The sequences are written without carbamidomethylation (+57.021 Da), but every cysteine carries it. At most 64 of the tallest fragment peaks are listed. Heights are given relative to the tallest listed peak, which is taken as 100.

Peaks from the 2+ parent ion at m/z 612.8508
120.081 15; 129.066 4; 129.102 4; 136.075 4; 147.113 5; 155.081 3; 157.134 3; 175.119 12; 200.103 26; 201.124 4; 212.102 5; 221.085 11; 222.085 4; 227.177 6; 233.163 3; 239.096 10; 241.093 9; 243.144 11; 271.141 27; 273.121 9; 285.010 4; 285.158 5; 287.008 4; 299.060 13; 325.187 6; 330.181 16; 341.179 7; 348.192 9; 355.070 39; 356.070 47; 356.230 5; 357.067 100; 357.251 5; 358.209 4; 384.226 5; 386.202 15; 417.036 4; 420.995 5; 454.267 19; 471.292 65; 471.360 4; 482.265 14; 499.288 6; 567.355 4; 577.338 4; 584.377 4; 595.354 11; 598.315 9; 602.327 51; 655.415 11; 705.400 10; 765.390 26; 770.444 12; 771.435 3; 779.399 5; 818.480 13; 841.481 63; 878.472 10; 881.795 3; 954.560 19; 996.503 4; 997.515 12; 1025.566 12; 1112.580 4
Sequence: GAAAIADALPNLK
Probability correct: 99%
Mods: none
Elemental formula: C54H93N15O17
Mass error: -0.3 ppm
Matched intensity: 33%
Bonds covered: 9 of 12
Species: Trichoplusia ni
Order not fixed by the main ion series: G1-A2, P10-L12
Peak identities:
y1	147.113
y4	471.292
y5	584.377
y6	655.415
y7	770.444
y8	841.481
y9	954.560
b2	129.066
b3	200.103
b4	271.141
b5	384.226
y1-H2O	129.102
y3-H2O	356.230
y4-NH3	454.267
y5-NH3	567.355
a4	243.144
internal-LPN	325.187

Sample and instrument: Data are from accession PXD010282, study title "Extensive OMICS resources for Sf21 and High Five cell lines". The study covers Spodoptera frugiperda and Trichoplusia ni. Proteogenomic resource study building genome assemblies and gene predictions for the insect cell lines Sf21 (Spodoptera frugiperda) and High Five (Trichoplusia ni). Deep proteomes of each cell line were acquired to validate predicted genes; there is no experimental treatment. Experimental condition: strain: High Five; material: cells; extract: tryptic peptides, high pH reversed-phase prefractionated; method: MaxQuant Andromeda peak list, HCD FTMS. For digestion, trypsin was used. The software merged each recognised isotope cluster into one peak at charge 1.